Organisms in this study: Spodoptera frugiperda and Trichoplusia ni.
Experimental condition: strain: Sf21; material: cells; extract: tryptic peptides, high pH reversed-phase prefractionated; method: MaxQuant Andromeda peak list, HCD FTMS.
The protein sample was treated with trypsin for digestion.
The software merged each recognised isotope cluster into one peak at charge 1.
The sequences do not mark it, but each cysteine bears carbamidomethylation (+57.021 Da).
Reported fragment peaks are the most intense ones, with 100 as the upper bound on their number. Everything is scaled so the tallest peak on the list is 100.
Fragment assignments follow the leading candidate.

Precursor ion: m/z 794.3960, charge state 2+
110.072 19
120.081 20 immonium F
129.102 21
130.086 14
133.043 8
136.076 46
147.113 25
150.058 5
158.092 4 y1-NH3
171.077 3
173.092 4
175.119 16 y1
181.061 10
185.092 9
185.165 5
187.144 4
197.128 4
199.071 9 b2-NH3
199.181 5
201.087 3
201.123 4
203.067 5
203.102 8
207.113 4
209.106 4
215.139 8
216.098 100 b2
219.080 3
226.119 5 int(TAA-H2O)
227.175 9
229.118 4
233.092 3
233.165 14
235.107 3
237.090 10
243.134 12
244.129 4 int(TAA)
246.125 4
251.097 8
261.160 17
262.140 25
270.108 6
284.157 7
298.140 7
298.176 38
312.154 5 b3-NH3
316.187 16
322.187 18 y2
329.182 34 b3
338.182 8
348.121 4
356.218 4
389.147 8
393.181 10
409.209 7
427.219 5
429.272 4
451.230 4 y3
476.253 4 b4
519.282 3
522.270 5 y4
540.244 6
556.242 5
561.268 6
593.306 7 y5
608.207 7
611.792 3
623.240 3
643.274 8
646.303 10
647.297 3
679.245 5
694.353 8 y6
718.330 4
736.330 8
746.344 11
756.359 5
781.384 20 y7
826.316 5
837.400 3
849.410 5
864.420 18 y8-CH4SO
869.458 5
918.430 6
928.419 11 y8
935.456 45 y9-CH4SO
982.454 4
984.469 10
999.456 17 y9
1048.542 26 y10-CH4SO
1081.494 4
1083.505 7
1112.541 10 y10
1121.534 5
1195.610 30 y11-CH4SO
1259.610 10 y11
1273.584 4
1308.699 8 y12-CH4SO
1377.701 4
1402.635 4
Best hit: SQIFLAM[Oxidation]STAAEFR
How sure: near certain, 99%
Modifications: oxidation on M7 | Mass error: +0.7 ppm | Share of listed intensity explained: 42% | Backbone bonds with an ion: 12 of 13 | Neutral mass: 1586.777 Da | Order taken from the database: S1-Q2